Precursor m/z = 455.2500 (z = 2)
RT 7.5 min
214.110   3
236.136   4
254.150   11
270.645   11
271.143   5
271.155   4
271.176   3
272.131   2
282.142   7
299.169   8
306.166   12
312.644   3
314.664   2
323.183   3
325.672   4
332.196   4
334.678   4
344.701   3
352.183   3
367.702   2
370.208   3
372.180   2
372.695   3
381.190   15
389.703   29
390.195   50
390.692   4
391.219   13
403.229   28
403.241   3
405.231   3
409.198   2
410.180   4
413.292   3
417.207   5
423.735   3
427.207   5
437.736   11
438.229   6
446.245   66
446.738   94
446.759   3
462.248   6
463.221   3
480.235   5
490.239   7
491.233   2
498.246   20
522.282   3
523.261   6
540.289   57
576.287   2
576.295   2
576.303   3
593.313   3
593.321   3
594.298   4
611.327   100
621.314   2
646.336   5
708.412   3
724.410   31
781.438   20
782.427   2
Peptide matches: {"QGIAHRDL": "firm, 99%"}
Elemental formula: C38H64N14O12 | Monoisotopic mass: 908.4828 Da | Precursor mass error: +2.9 ppm | Explained intensity: 71% | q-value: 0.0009 | Stretches of unproven order: R6-D7
Annotated peaks: 270.645: y4++; 271.176: a3; 282.142: b3-NH3; 299.169: b3; 306.166: y5++; 323.183: b6-H2O++; 370.208: b4; 381.190: b7-NH3++; 389.703: b7++; 391.219: y7++; 403.229: y3; 446.245: precursor-H2O++; 446.738: precursor-NH3++; 490.239: b5-NH3; 522.282: y4-H2O; 523.261: y4-NH3; 540.289: y4; 593.313: y5-H2O; 594.298: y5-NH3; 611.327: y5; 646.336: b6-NH3; 724.410: y6; 781.438: y7

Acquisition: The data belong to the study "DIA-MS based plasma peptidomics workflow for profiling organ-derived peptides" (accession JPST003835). Organism: Mus musculus. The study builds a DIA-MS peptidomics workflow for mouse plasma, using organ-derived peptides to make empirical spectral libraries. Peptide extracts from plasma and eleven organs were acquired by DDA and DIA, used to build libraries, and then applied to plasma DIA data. Sample conditions: material: plasma; extract: endogenous peptide extract. The peptides were analyzed without enzymatic digestion. Recorded on timsTOF HT.